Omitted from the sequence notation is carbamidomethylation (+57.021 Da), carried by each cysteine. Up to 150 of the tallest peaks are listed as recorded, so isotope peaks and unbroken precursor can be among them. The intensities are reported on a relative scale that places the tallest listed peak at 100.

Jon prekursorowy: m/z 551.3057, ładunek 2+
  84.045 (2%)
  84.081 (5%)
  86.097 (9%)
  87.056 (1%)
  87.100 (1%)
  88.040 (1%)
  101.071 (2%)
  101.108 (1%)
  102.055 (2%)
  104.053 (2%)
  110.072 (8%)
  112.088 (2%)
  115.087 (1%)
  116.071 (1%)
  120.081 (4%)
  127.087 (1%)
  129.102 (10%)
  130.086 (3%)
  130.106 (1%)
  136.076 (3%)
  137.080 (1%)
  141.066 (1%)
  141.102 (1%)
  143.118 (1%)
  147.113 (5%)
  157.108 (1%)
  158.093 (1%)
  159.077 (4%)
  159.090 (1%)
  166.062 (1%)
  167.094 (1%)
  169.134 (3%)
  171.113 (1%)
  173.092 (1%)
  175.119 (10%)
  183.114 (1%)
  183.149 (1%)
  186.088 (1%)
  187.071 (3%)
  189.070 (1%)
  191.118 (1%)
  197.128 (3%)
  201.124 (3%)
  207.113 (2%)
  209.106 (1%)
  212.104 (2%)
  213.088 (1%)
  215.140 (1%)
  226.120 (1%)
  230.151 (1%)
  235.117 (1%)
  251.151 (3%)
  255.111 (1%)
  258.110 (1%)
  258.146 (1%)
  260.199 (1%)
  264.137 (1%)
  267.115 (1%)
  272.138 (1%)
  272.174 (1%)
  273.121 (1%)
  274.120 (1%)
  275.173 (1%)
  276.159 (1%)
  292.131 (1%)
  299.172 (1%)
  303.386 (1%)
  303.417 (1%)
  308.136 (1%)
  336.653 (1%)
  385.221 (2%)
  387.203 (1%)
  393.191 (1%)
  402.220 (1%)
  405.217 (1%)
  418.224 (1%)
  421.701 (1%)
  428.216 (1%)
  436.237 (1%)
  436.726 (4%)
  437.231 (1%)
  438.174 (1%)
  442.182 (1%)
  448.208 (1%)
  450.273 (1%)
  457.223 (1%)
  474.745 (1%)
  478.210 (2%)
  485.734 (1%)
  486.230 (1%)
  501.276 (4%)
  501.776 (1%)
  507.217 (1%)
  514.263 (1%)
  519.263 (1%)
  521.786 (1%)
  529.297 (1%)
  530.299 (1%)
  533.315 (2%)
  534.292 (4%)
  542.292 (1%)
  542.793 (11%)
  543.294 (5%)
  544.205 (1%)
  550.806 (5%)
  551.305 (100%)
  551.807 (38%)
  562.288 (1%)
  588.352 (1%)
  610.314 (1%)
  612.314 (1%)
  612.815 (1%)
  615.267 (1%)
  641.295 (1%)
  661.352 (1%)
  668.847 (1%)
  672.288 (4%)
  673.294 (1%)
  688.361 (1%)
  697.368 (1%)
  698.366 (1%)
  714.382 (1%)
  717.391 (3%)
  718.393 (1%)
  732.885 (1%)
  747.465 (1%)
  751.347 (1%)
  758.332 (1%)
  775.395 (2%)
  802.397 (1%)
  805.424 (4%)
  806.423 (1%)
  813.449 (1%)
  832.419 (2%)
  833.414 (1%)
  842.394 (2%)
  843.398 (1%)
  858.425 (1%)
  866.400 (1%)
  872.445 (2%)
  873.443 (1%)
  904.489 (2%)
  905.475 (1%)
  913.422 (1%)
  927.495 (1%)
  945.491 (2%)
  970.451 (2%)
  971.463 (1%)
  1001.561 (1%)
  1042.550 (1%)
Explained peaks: [(175.119, "y1 +R"), (588.352, "y5"), (717.391, "y6 +E"), (832.419, "y7 +D"), (945.491, "y8 +L"), (385.221, "b3 +RLD"), (514.263, "b4 +E"), (714.382, "b6 +TV"), (813.449, "b7 +V"), (927.495, "b8 +N"), (157.108, "y1-H2O"), (158.093, "y1-NH3"), (272.138, "y2-NH3"), (542.292, "p-H2O^2"), (542.793, "p-NH3^2"), (551.305, "p^2"), (84.045, "imm. E-H2O"), (86.097, "imm. L/I"), (87.056, "imm. N"), (88.040, "imm. D"), (102.055, "imm. E"), (112.088, "imm. R-NH3"), (87.100, "imm. L/I isotope"), (543.294, "p-NH3^2 isotope"), (551.807, "p^2 isotope"), (718.393, "y6 isotope")]
Possible sequences:
#1 RLDETVVNR - very high, 99%
Mods: none
Formula: C45H80N16O16
Calculated mass: 1100.5938 Da
Bonds covered: 7 of 8
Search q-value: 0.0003
Organism: Homo sapiens
Precursor neutral mass: 1100.597 Da
Residues whose order the peaks leave open: T5-V6

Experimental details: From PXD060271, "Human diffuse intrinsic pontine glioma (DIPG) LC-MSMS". This sample is of Homo sapiens origin. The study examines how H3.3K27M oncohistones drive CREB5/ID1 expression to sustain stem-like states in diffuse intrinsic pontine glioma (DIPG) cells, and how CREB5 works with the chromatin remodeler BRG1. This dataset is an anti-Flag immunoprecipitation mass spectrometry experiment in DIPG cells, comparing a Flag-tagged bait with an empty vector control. Enzyme: trypsin. MS/MS on Q Exactive HF, fragmentation by HCD.